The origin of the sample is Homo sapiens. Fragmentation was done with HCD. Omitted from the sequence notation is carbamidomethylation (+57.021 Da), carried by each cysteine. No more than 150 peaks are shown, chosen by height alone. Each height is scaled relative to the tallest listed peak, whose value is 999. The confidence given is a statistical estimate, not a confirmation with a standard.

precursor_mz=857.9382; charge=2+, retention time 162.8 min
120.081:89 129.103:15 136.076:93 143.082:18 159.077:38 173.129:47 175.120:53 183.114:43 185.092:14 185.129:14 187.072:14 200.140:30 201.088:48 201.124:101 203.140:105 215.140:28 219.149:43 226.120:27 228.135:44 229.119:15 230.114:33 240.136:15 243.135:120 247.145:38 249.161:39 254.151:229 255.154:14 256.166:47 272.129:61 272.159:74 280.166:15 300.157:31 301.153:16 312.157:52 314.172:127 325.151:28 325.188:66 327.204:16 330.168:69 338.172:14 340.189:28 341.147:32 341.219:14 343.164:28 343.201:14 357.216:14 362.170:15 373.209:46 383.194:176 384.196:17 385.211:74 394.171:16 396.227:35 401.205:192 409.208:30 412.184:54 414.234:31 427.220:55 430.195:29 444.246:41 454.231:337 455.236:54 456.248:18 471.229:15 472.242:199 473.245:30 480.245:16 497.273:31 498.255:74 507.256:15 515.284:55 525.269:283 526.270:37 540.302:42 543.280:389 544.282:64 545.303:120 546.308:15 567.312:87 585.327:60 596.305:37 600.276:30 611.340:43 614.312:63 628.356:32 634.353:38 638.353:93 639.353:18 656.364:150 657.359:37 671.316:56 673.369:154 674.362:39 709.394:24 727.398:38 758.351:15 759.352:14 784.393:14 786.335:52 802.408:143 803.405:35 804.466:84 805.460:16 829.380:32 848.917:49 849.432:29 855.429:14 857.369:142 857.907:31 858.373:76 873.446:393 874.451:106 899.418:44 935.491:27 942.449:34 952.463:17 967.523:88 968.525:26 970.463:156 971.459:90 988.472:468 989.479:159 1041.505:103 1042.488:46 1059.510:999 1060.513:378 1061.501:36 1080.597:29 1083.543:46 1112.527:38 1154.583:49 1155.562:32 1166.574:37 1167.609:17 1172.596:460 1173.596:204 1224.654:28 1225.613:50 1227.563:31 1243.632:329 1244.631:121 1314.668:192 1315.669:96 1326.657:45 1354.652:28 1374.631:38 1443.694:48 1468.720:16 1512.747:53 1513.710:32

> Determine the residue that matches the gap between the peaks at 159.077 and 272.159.
A gap of 113.082 fits leucine or isoleucine (L/I), residue mass 113.084.

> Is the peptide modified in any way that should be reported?
Nope.

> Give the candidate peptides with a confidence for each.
{"ASLEAAIADAEQRGELA": 0.99}

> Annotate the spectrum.
143.082: int AA
159.077: b2
173.129: int SL-CO
183.114: int SL-H2O
185.129: y2-H2O
187.072: int AD
201.088: int EA
201.124: int SL
203.140: y2
215.140: int LE-CO
243.135: int LE
254.151: b3-H2O
255.154: b3-H2O M+1
256.166: int AAI
272.159: b3
300.157: int IAD
312.157: int SLE-H2O
314.172: y3-H2O
327.204: int AAIA
330.168: int SLE
373.209: a4
383.194: b4-H2O
384.196: b4-H2O M+1
385.211: int LEAA
401.205: b4
444.246: a5
454.231: b5-H2O
455.236: b5-H2O M+1
471.229: int EQRG
472.242: b5
473.245: b5 M+1
515.284: a6
525.269: b6-H2O
526.270: b6-H2O M+1
543.280: b6
544.282: b6 M+1
545.303: y5
546.308: y5 M+1
638.353: b7-H2O
639.353: b7-H2O M+1
656.364: b7
673.369: y6
709.394: b8-H2O
727.398: b8
784.393: y7-H2O
802.408: y7
803.405: y7 M+1
849.432: prec-NH3²⁺
855.429: y8-H2O
873.446: y8
874.451: y8 M+1
970.463: y9-H2O
971.459: y9-H2O M+1
988.472: y9
989.479: y9 M+1
1041.505: y10-H2O
1042.488: y10-NH3
1059.510: y10
1060.513: y10 M+1
1154.583: y11-H2O
1155.562: y11-NH3
1172.596: y11
1173.596: y11 M+1
1225.613: y12-H2O
1243.632: y12
1244.631: y12 M+1
1314.668: y13
1315.669: y13 M+1
1512.747: b15

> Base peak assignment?
The peak at m/z 1059.510 is assigned to y10, which represents the last 10 residues (ADAEQRGELA), charge 1+.

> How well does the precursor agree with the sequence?
The deviation from the calculated m/z of 857.9339 is +5.0 ppm.

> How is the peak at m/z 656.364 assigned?
The ion b7 gives the peak at m/z 656.364; it corresponds to the first 7 residues (ASLEAAI), charge 1+.